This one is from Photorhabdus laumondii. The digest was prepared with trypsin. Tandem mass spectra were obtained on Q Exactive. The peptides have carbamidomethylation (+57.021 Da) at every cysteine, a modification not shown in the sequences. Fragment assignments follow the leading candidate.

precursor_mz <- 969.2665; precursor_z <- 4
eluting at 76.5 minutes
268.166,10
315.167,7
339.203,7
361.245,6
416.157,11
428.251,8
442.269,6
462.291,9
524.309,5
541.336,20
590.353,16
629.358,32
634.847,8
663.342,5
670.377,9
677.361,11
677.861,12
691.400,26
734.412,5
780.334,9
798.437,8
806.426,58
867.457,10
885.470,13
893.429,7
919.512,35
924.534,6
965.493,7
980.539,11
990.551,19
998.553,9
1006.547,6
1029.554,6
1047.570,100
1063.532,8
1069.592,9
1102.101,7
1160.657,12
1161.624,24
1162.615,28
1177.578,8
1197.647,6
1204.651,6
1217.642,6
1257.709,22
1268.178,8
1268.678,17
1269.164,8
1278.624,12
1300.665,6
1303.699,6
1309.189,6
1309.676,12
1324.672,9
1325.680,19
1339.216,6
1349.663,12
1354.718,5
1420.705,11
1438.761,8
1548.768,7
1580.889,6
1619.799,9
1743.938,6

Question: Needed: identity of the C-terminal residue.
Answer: Lysine [K].

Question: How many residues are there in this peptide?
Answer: Residue count: 39.

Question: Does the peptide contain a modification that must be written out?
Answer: None.

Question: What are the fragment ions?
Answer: 361.245 (y3); 462.291 (y4); 590.353 (y6); 691.400 (y7); 806.426 (y8); 919.512 (y9); 990.551 (y10); 1047.570 (y11); 1160.657 (y12); 1257.709 (y13); 629.358 (y13 2+); 1217.642 (y25 2+); 1268.178 (y26 2+); 1339.216 (y28 2+); 1438.761 (y30 2+); 442.269 (b4); 541.336 (b5); 670.377 (b6); 798.437 (b7); 885.470 (b8); 998.553 (b9); 1069.592 (b10); 1197.647 (b11); 1268.678 (b12); 1029.554 (y11-H2O); 1354.718 (y14-H2O); 677.861 (y14-H2O 2+); 524.309 (b5-NH3); 867.457 (b8-H2O); 980.539 (b9-H2O); 1300.665 (b26-NH3 2+); 268.166 (int. PIG); 315.167 (int. TNV); 339.203 (int. PIGA); 416.157 (int. WGGD); 428.251 (int. ITNV)

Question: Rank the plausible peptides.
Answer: LITNVEQSLAQAATNGLIAHGVWGGDPIGALDTGATLTK
Match confidence: confident

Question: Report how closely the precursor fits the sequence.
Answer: m/z (calc) = 969.2641; error = +2.5 ppm.

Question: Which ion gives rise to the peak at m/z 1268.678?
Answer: The signal at m/z 1268.678 corresponds to b12, namely the first 12 residues (LITNVEQSLAQA), charge 1+.

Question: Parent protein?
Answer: DUF3383 family protein (GPY51_13675, A0A6L9JKJ2), residues 406 to 444.

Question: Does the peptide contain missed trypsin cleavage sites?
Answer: Zero missed sites.